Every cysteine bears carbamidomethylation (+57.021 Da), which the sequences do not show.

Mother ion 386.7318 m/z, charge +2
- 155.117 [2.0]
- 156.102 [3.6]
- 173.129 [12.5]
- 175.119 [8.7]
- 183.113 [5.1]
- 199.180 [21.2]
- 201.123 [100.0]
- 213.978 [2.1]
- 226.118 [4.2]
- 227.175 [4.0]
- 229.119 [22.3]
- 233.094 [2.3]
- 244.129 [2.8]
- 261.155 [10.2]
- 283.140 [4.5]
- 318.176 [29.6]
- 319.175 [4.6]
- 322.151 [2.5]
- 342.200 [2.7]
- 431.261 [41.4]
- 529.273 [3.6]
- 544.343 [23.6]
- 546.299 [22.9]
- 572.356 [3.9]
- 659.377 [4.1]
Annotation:
261.16: y2 +NK
318.18: y3 +G
431.26: y4 +L
544.34: y5 +I
229.12: b2 +DL
342.20: b3 +I
244.13: y2-NH3
201.12: a2
199.18: int(LI-CO)
227.18: int(LI)
What it could be:
* DLILGNK (55%)
* IDLVANK (5%)
Different peptides fit this precursor.
Measured neutral mass: 771.449 Da

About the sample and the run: Digestion protease: trypsin. Measurements were performed with Q Exactive as the instrument.